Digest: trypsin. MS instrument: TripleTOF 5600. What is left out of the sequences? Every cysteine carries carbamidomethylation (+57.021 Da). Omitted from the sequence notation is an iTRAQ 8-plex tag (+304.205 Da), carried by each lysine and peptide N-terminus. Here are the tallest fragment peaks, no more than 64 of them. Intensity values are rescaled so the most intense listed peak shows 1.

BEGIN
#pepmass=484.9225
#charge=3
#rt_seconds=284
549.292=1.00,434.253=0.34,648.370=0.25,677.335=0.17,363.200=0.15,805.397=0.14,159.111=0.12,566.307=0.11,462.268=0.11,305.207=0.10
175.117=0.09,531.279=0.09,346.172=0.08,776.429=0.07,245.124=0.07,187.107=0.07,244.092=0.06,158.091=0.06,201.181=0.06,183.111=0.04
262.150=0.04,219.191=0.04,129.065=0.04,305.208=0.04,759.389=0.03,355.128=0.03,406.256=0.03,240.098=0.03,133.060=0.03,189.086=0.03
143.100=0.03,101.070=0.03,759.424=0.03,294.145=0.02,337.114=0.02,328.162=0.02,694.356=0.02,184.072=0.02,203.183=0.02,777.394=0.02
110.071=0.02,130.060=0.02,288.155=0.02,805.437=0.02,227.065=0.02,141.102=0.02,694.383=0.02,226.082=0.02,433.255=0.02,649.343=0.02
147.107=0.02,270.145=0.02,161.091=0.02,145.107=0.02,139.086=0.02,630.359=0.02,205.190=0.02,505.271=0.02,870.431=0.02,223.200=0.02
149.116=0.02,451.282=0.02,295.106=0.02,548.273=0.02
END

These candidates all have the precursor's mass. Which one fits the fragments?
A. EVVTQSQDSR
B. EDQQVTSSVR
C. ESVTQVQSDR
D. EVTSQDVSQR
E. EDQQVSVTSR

EDQQVSVTSR, candidate E.

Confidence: near certain, 99%
Identified fragments: 549.292: b2+ | 434.253: b1+ | 648.370: y6+ | 677.335: b3+ | 363.200: y3+ | 805.397: b4+ | 159.111: VS-CO internal | 462.268: y4+ | 175.117: y1+ | 531.279: b2-H2O+ | 346.172: y3-NH3+ | 776.429: y7+ | 245.124: y2-NH3+ | 187.107: VS internal | 244.092: DQ internal | 158.091: y1-NH3+ | 262.150: y2+ | 759.389: y7-NH3+ | 406.256: a1+ | 189.086: TS internal | 101.070: immonium Q | 288.155: SVT internal | 649.343: a3+ | 270.145: SVT-H2O internal | 161.091: TS-CO internal | 630.359: y6-H2O+